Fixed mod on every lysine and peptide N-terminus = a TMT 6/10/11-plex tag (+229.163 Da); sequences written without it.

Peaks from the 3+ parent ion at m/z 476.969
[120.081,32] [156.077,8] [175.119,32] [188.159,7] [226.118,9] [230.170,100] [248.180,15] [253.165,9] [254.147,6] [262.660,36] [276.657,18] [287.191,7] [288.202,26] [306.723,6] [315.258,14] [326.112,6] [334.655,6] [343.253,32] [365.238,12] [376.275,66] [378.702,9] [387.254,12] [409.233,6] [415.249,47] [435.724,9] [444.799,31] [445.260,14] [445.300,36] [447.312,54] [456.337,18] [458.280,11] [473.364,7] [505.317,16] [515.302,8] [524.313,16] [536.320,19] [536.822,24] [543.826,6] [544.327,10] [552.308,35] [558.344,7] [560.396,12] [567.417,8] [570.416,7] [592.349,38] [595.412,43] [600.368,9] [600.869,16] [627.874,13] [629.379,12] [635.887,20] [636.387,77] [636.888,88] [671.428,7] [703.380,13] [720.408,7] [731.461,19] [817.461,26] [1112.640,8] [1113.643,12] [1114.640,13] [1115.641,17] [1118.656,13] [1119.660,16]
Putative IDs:
* ILRPQSEK 99%
Mods: only the fixed ones; Molecular formula: C58[13C]8H115N15[15N]2O17; Monoisotopic mass: 1427.8866 Da; Bond coverage: 7 of 7; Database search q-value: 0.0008; Protein match: Cell division cycle 5, isoform A (Cdc5, Q9W0R0); Protein positions: 557-564; Species: Drosophila melanogaster; Measured neutral mass: 1427.885 Da
Fragment assignments: 376.275 (y1+); 505.317 (y2+); 253.165 (y2++); 592.349 (y3+); 720.408 (y4+); 817.461 (y5+); 409.233 (y5++); 543.826 (y7++); 343.253 (b1+); 456.337 (b2+); 306.723 (b3++); 703.380 (y4-NH3+); 595.412 (b3-NH3+); 315.258 (a1+); 230.170 (tag ion)

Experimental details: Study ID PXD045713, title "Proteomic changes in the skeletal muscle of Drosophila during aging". Origin (species): Drosophila melanogaster. Sample conditions: run type: fraction series; strain: w1118; material: thorax (skeletal muscle), male; mixed conditions: age 1 week and 8 weeks; fraction: 4. Digested with trypsin. Instrument: Orbitrap Fusion, HCD.